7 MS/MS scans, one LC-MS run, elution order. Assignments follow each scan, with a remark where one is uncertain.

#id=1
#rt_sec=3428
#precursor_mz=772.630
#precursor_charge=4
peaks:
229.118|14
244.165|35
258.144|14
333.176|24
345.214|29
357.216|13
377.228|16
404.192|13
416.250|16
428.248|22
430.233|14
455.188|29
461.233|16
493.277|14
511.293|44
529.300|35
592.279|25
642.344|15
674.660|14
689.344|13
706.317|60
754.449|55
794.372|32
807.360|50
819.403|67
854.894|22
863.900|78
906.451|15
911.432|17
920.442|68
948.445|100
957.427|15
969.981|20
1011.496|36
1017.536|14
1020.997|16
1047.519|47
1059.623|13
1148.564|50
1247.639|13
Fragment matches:
| m/z | ion |
|---|---|
| 333.176 | y3+ |
| 461.233 | y4+ |
| 592.279 | y5+ |
| 706.317 | y6+ |
| 819.403 | y7+ |
| 948.445 | y8+ |
| 1047.519 | y9+ |
| 1148.564 | y10+ |
| 1247.639 | y11+ |
| 455.188 | b4+ |
| 794.372 | b7+ |
| 957.427 | b8+ |
| 807.360 | b14++ |
| 863.900 | b15++ |
| 920.442 | b16++ |
| 969.981 | b17++ |
| 258.144 | y2-H2O+ |
| 854.894 | b15-H2O++ |
| 911.432 | b16-H2O++ |
| 1011.496 | b18-H2O++ |
| 229.118 | int DL |
Suggested sequence: ETHSPEIYNKPDSDLLVTVELNMQGEK at M+1 [0.99]
Chemical formula: C133H212N34O48S

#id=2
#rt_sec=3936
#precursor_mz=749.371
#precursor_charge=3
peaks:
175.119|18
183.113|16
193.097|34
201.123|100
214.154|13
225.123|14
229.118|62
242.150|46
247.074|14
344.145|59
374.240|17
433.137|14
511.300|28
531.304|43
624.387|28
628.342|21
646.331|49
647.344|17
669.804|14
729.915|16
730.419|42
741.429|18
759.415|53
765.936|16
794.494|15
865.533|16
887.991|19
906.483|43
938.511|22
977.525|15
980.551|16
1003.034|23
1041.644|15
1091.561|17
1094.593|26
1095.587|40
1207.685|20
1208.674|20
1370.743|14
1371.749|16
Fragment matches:
| m/z | ion |
|---|---|
| 374.240 | y3+ |
| 511.300 | y4+ |
| 624.387 | y5+ |
| 794.494 | y7+ |
| 865.533 | y8+ |
| 980.551 | y9+ |
| 1095.587 | y10+ |
| 1208.674 | y11+ |
| 1371.749 | y12+ |
| 229.118 | b2+ |
| 344.145 | b3+ |
| 201.123 | a2+ |
| 242.150 | int AAV |
Suggested sequence: VEDMADLTYLN(deam)DAAVLHNLK [0.95]
Chemical formula: C98H156N24O34S

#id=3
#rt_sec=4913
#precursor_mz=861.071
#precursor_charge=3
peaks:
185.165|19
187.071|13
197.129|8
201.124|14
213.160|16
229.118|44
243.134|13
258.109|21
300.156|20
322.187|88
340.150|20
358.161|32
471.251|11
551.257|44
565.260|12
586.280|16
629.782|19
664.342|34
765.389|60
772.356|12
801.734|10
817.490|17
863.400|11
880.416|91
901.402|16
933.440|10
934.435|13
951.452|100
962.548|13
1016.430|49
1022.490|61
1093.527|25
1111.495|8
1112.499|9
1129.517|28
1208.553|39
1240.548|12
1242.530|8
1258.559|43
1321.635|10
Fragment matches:
| m/z | ion |
|---|---|
| 322.187 | y2+ |
| 551.257 | y4+ |
| 664.342 | y5+ |
| 765.389 | y6+ |
| 880.416 | y7+ |
| 951.452 | y8+ |
| 1022.490 | y9+ |
| 1093.527 | y10+ |
| 1208.553 | y11+ |
| 1321.635 | y12+ |
| 213.160 | b2+ |
| 471.251 | b5+ |
| 586.280 | b6+ |
| 772.356 | b7+ |
| 901.402 | b8+ |
| 1016.430 | b9+ |
| 1129.517 | b10+ |
| 1258.559 | b11+ |
| 933.440 | y8-H2O+ |
| 1111.495 | b10-H2O+ |
| 1112.499 | b10-NH3+ |
| 1240.548 | b11-H2O+ |
| 185.165 | a2+ |
| 187.071 | int DA |
| 201.124 | int DL-CO |
| 229.118 | int DL |
| 243.134 | int LE |
| 258.109 | int DAA |
| 300.156 | int IDA |
| 340.150 | int EDL-H2O |
| 358.161 | int EDL |
| 934.435 | y8-H2O+ M+1 |
Suggested sequence: LVGSNDWEDLEIDAAADTINDFR at M+2 [0.99]
Chemical formula: C111H167N29O42

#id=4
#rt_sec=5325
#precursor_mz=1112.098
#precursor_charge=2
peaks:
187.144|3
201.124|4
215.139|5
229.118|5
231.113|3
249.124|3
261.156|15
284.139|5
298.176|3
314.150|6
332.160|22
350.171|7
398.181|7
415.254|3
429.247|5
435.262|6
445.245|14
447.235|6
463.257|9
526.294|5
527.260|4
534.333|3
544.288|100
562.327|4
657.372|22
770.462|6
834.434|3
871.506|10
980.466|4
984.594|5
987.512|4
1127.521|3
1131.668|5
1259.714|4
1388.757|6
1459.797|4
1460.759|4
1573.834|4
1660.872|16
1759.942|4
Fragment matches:
| m/z | ion |
|---|---|
| 261.156 | y2+ |
| 447.235 | y3+ |
| 544.288 | y4+ |
| 657.372 | y5+ |
| 770.462 | y6+ |
| 871.506 | y7+ |
| 984.594 | y8+ |
| 1131.668 | y9+ |
| 1259.714 | y10+ |
| 1388.757 | y11+ |
| 1459.797 | y12+ |
| 1573.834 | y13+ |
| 1660.872 | y14+ |
| 1759.942 | y15+ |
| 249.124 | b2+ |
| 350.171 | b3+ |
| 463.257 | b4+ |
| 562.327 | b5+ |
| 834.434 | b8+ |
| 527.260 | y4-NH3+ |
| 231.113 | b2-H2O+ |
| 332.160 | b3-H2O+ |
| 445.245 | b4-H2O+ |
| 435.262 | a4+ |
| 534.333 | a5+ |
| 187.144 | int TL-CO |
| 215.139 | int TL |
| 284.139 | int PW |
| 398.181 | int PWN |
| 415.254 | int TTLV |
Suggested sequence: FTTLVSNAEQFLTLLPWNK at M+1 [0.99]
Chemical formula: C105H160N24O29

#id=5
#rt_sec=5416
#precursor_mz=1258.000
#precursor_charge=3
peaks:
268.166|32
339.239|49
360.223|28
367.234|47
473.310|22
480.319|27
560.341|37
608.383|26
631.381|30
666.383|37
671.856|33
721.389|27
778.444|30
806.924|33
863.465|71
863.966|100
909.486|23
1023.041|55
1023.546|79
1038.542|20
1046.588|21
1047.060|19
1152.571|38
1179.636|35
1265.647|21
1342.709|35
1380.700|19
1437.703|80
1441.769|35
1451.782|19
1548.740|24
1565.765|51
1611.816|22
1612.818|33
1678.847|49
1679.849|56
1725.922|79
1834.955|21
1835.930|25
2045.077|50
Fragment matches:
| m/z | ion |
|---|---|
| 360.223 | y3+ |
| 473.310 | y4+ |
| 560.341 | y5+ |
| 631.381 | y6+ |
| 778.444 | y7+ |
| 909.486 | y8+ |
| 1152.571 | y10+ |
| 1265.647 | y11+ |
| 1437.703 | y13+ |
| 1565.765 | y14+ |
| 1678.847 | y15+ |
| 1834.955 | y17+ |
| 2045.077 | y19+ |
| 1023.041 | y19++ |
| 339.239 | b3+ |
| 666.383 | b6+ |
| 1179.636 | b11+ |
| 1342.709 | b12+ |
| 671.856 | b12++ |
| 1441.769 | b13+ |
| 721.389 | b13++ |
| 806.924 | b15++ |
| 1725.922 | b16+ |
| 863.465 | b16++ |
| 1046.588 | b20++ |
| 1548.740 | y14-NH3+ |
| 268.166 | int PLG |
| 367.234 | int PLGV |
| 480.319 | int PLGVI |
| 863.966 | b16++ M+1 |
| 1023.546 | y19++ M+1 |
| 1679.849 | y15+ M+1 |
Suggested sequence: KPLPTEPPFTAYVGNLPLGVIQGDINEMFASLNVK at M+2 [0.99]
Chemical formula: C174H273N41O50S

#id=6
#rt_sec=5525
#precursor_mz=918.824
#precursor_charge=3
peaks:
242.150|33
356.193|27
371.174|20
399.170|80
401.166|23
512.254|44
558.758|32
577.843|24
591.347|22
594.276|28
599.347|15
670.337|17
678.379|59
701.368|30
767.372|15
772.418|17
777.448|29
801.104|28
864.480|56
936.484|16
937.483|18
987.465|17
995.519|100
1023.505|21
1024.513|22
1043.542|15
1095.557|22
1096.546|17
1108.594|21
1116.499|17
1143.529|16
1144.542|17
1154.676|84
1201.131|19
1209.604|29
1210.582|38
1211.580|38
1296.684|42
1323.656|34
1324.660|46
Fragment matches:
| m/z | ion |
|---|---|
| 591.347 | y5+ |
| 678.379 | y6+ |
| 777.448 | y7+ |
| 864.480 | y8+ |
| 995.519 | y9+ |
| 1108.594 | y10+ |
| 1296.684 | y12+ |
| 242.150 | b2+ |
| 356.193 | b3+ |
| 701.368 | b6+ |
Suggested sequence: IQNPTFTQINSLVSTIMSVSTTTLR at M+2 [0.85]
Chemical formula: C119H202N32O40S

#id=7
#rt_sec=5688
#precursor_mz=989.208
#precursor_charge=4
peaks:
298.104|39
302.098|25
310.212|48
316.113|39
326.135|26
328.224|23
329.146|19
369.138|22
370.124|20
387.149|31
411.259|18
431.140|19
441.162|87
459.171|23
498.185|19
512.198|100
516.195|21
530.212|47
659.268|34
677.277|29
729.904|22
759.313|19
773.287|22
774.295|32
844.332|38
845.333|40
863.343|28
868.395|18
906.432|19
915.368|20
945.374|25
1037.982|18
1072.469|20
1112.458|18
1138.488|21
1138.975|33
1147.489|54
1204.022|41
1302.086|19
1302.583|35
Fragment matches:
| m/z | ion |
|---|---|
| 459.171 | b4+ |
| 530.212 | b5+ |
| 677.277 | b6+ |
| 863.343 | b8+ |
| 1147.489 | b21++ |
| 1204.022 | b22++ |
| 329.146 | y4-H2O+ |
| 844.332 | y8-H2O+ |
| 915.368 | y9-H2O+ |
| 326.135 | b3-H2O+ |
| 441.162 | b4-H2O+ |
| 512.198 | b5-H2O+ |
| 659.268 | b6-H2O+ |
| 774.295 | b7-H2O+ |
| 845.333 | b8-H2O+ |
| 1138.488 | b21-H2O++ |
| 1138.975 | b21-NH3++ |
| 1302.086 | b24-H2O++ |
| 1302.583 | b24-NH3++ |
| 298.104 | int EEG-H2O |
| 302.098 | int DDA |
| 310.212 | int LIT-H2O |
| 316.113 | int EEG |
| 328.224 | int LIT |
| 369.138 | int QEE-H2O |
| 387.149 | int QEE |
| 516.195 | int QEEE |
Suggested sequence: EVDDAFDAMDIDDNNRIDTGALITLLTAAQEEEGEAA at M+2 [0.60]

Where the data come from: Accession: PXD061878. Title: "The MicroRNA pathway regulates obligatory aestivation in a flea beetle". Species of origin: Psylliodes chrysocephalus. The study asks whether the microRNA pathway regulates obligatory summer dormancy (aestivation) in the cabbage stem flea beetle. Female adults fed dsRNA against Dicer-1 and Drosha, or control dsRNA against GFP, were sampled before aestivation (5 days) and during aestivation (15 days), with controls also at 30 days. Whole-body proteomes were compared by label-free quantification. Recorded for this sample: material: whole body, adult females (pool of 4). Peptides were produced with trypsin as the protease. Data were collected with HCD fragmentation on Q Exactive.